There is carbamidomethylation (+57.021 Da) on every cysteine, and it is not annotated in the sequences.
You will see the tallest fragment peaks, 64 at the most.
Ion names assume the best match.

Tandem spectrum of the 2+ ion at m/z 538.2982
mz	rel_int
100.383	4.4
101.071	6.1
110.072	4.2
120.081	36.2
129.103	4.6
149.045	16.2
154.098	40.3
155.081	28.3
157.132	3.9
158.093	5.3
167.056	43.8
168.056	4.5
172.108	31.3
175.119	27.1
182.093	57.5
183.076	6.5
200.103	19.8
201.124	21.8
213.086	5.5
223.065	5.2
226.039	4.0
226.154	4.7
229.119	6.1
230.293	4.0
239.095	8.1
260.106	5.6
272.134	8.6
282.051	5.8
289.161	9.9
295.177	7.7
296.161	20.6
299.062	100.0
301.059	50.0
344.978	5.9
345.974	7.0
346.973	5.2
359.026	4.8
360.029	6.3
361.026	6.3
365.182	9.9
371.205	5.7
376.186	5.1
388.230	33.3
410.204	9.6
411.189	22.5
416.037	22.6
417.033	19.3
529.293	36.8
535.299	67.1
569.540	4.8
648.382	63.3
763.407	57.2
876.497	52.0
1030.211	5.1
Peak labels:
mz,ion
175.119,y1 +R
289.161,y2 +N
388.230,y3 +V
535.299,y4 +F
648.382,y5 +L
763.407,y6 +D
876.497,y7 +L
200.103,b2 +QA
158.093,y1-NH3
272.134,y2-NH3
371.205,y3-NH3
182.093,b2-H2O
183.076,b2-NH3
295.177,b3-H2O
296.161,b3-NH3
410.204,b4-H2O
411.189,b4-NH3
101.071,a1
172.108,a2
529.293,precursor-H2O^2
201.124,internal-LD-CO
229.119,internal-LD
376.186,internal-DLF
120.081,imm. F
Peptide call: QALDLFVNR
Estimated confidence: confident
Modified residues: none; Chemical formula: C48H78N14O14; Theoretical neutral mass: 1074.5822 Da; Precursor mass error: -0.3 ppm; Share of listed intensity explained: 58%; Bond coverage: 7 of 8; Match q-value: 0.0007; Precursor neutral mass: 1074.582 Da; Residues whose order the peaks leave open: Q1-A2

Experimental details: The sample material stems from Oryza sativa. Sample conditions: material: etiolated seedlings; treatment: ethylene; dose: 10 μL/L; time: 8 h ethylene, 2-day-old seedlings; extract: GFP-Trap immunoprecipitation. Digested with trypsin. Spectra were acquired on Q Exactive.